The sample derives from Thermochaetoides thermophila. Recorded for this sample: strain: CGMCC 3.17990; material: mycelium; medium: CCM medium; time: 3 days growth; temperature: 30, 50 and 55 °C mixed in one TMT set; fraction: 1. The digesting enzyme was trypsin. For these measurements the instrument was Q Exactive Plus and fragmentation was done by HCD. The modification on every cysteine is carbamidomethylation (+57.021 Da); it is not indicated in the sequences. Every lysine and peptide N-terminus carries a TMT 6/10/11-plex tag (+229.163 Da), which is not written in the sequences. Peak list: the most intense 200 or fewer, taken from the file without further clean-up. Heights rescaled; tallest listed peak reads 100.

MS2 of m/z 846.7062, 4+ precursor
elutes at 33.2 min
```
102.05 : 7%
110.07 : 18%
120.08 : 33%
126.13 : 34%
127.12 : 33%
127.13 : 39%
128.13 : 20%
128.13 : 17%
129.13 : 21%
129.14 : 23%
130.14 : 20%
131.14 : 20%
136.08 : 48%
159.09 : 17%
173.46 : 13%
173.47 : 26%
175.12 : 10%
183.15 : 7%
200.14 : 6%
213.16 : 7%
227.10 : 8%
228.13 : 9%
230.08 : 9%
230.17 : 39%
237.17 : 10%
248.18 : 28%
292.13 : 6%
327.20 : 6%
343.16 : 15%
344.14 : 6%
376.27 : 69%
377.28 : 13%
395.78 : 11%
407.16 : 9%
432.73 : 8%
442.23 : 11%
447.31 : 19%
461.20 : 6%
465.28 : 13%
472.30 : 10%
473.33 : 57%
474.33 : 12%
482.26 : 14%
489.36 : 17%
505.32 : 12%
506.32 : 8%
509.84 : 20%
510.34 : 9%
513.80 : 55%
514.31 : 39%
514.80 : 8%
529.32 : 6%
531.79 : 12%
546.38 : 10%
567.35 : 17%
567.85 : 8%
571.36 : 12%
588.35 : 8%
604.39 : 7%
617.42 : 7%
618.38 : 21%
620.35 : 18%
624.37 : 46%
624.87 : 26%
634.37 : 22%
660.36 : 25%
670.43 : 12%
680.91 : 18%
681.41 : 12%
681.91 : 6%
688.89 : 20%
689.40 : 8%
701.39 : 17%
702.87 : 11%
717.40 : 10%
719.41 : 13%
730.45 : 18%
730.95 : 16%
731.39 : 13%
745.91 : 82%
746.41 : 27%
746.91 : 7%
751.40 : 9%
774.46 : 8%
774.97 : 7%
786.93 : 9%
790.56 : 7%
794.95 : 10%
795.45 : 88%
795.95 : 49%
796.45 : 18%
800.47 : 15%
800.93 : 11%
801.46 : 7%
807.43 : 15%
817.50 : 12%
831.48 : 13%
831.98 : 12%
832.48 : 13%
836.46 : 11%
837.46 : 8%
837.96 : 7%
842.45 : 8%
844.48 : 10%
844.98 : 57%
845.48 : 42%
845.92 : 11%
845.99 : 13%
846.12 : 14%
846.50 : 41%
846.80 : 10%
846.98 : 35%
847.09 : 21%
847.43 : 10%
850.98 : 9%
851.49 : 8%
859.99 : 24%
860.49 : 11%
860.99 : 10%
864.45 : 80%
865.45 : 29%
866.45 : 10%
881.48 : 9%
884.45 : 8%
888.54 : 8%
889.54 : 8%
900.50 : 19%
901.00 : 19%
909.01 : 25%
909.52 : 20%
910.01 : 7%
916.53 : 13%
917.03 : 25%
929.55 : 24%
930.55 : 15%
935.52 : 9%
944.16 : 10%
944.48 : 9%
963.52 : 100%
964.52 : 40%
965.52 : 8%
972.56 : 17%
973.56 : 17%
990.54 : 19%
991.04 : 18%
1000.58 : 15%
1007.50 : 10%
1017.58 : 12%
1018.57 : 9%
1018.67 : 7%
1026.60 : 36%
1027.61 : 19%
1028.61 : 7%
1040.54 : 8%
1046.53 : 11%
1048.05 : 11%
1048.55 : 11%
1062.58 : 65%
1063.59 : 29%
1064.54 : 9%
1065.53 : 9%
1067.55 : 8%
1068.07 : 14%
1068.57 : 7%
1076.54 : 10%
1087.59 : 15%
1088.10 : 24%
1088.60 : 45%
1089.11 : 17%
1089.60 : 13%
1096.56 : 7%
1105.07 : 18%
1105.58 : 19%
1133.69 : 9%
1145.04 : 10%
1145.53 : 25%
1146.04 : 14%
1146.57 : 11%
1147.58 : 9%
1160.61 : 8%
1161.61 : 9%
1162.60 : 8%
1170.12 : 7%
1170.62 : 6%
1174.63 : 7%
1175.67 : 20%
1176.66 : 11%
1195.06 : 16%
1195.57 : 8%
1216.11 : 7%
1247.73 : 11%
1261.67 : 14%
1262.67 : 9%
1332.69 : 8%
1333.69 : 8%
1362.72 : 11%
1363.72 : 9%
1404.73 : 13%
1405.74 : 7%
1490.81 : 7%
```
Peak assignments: {"102.05": "imm. E", "120.08": "imm. F", "126.13": "reporter", "127.12": "reporter", "127.13": "reporter", "128.13": "reporter", "128.13": "reporter", "129.13": "reporter", "129.14": "reporter", "130.14": "reporter", "131.14": "reporter", "136.08": "imm. Y", "200.14": "internal LN-28", "213.16": "internal VL", "228.13": "internal LN", "230.08": "internal ND", "230.17": "tag ion", "292.13": "internal YQ", "327.20": "internal VLN", "343.16": "internal LND", "344.14": "internal DVE", "376.27": "y1", "377.28": "y1 isotope", "395.78": "y3^2", "407.16": "internal DYQ", "442.23": "internal VLND", "472.30": "b2", "509.84": "y5^2", "510.34": "y5^2 isotope", "529.32": "b3", "567.35": "y6^2", "567.85": "y6^2 isotope", "624.37": "y8^2", "624.87": "y8^2 isotope", "660.36": "b4", "688.89": "y9^2", "689.40": "y9^2 isotope", "745.91": "y10^2", "746.41": "y10^2 isotope", "746.91": "y10^2 2nd isotope", "786.93": "y11-17^2", "790.56": "y3", "795.45": "y11^2", "795.95": "y11^2 isotope", "796.45": "y11^2 2nd isotope", "807.43": "b5", "836.46": "y12-17^2", "842.45": "prec-17^4", "844.98": "y12^2", "845.48": "y12^2 isotope", "845.99": "y12^2 2nd isotope", "864.45": "b6", "865.45": "b6 isotope", "866.45": "b6 2nd isotope", "900.50": "y13-17^2", "901.00": "y13-17^2 isotope", "909.01": "y13^2", "909.52": "y13^2 isotope", "935.52": "a7", "963.52": "b7", "964.52": "b7 isotope", "965.52": "b7 2nd isotope", "990.54": "y14^2", "991.04": "y14^2 isotope", "1018.67": "y5", "1048.05": "y15^2", "1048.55": "y15^2 isotope", "1062.58": "b8", "1063.59": "b8 isotope", "1096.56": "y16-17^2", "1105.07": "y16^2", "1105.58": "y16^2 isotope", "1133.69": "y6", "1161.61": "y17^2", "1175.67": "b9", "1247.73": "y8", "1362.72": "y21^2", "1404.73": "b11", "1405.74": "b11 isotope", "1490.81": "y10"}
Best match: ELGMFGVVLNDYQVVNEGGDVEGKK (high)
Calculated mass: 3382.8051 Da; Cleavages seen: 20 of 24; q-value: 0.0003; Species: Chaetomium thermophilum; Order taken from the database: E1-L2, V21-E22, G23-K24